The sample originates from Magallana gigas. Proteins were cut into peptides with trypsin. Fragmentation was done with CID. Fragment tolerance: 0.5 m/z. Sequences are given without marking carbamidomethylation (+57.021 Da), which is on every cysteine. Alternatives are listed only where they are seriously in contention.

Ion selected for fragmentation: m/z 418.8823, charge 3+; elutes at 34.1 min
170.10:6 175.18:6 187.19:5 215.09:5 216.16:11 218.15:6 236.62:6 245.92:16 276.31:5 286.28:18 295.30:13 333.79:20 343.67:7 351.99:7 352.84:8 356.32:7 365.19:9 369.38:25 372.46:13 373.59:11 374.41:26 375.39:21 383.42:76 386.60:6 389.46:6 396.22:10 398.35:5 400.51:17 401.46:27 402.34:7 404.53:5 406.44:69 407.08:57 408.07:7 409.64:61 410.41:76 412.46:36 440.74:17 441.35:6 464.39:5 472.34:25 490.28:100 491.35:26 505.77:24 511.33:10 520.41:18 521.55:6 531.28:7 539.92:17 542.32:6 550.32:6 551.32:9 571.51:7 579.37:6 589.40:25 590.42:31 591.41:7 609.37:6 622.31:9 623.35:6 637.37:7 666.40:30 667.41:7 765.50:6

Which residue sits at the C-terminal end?
That is arginine (R).

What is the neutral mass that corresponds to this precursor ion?
Neutral mass = 3 × (m/z − 1.00728) = 1253.625 Da.

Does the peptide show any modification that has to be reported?
Nope.

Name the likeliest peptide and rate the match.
{"SKFTSDVDTVR": "high, 99%"}

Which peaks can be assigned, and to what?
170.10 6 ?
175.18 6 y1
187.19 5 ?
215.09 5 ?
216.16 11 b2
218.15 6 ?
236.62 6 ?
245.92 16 y4++
276.31 5 b5++
286.28 18 ?
295.30 13 y5++
333.79 20 b6++
343.67 7 ?
351.99 7 ?
352.84 8 y6++
356.32 7 ?
365.19 9 ?
369.38 25 ?
372.46 13 ?
373.59 11 ?
374.41 26 b7-H2O++
375.39 21 ?
383.42 76 b7++
386.60 6 ?
389.46 6 ?
396.22 10 y7++
398.35 5 ?
400.51 17 ?
401.46 27 ?
402.34 7 ?
404.53 5 ?
406.44 69 ?
407.08 57 ?
408.07 7 ?
409.64 61 ?
410.41 76 ?
412.46 36 ?
440.74 17 b8++
441.35 6 ?
464.39 5 b4
472.34 25 y4-H2O
490.28 100 y4
491.35 26 ?
505.77 24 ?
511.33 10 ?
520.41 18 y9++
521.55 6 ?
531.28 7 ?
539.92 17 ?
542.32 6 ?
550.32 6 ?
551.32 9 b5
571.51 7 ?
579.37 6 ?
589.40 25 y5
590.42 31 ?
591.41 7 ?
609.37 6 ?
622.31 9 ?
623.35 6 ?
637.37 7 ?
666.40 30 b6
667.41 7 b6 isotope
765.50 6 b7

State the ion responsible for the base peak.
The m/z 490.28 peak is y4, meaning the last 4 residues (DTVR), charge 1+.

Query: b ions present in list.
b2, b4, b5, b6, b7 and b8.

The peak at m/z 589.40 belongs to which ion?
m/z: 589.40 | Ion: y5 | Description: the last 5 residues (VDTVR), charge 1+